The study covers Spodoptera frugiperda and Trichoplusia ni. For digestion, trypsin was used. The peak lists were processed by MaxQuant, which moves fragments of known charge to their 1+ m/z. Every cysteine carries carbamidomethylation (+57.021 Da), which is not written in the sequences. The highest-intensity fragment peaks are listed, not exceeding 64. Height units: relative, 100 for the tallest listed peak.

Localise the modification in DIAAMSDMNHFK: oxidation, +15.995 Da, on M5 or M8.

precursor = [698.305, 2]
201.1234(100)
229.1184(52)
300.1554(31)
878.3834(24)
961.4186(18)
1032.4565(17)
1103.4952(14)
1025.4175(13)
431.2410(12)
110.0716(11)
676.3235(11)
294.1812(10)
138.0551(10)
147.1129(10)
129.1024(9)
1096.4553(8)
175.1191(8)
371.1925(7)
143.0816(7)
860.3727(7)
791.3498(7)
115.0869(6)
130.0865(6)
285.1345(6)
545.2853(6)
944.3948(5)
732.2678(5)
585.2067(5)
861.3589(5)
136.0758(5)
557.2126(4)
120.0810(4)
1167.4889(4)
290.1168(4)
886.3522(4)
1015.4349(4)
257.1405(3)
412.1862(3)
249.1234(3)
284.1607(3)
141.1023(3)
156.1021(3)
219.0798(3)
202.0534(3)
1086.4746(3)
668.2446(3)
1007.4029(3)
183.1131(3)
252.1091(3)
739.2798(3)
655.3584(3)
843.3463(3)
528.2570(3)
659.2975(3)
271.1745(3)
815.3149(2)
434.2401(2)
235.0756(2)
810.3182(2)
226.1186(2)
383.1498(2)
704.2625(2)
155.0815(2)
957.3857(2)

Checked against y5 at 676.3235, y6 at 791.3498 and y7 at 878.3834: M5 fits, no fit for M8. The modified site is M5, giving DIAAM[Oxidation]SDMNHFK.

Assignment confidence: 99%
Labelled peaks: y1 at 147.1129 | y2 at 294.1812 | y3 at 431.2410 | y4 at 545.2853 | y5 at 676.3235 | y6 at 791.3498 | y7 at 878.3834 | y8 at 1025.4175 | y9 at 1096.4553 | y10 at 1167.4889 | b2 at 229.1184 | b3 at 300.1554 | b4 at 371.1925 | y1-H2O at 129.1024 | y1-NH3 at 130.0865 | y4-NH3 at 528.2570 | y5-NH3 at 659.2975 | y7-H2O at 860.3727 | y7-NH3 at 861.3589 | y8-CH4SO at 961.4186 | y8-H2O at 1007.4029 | y9-CH4SO at 1032.4565 | y10-CH4SO at 1103.4952 | a2 at 201.1234 | internal-AA-CO at 115.0869 | internal-AA at 143.0816 | internal-AM[Oxidation] at 219.0798 | internal-M[Oxidation]S at 235.0756 | internal-NH at 252.1091 | internal-HF-CO at 257.1405 | internal-HF at 285.1345 | internal-AAM[Oxidation] at 290.1168 | internal-MNH at 383.1498 | imm(H) at 110.0716 | imm(F) at 120.0810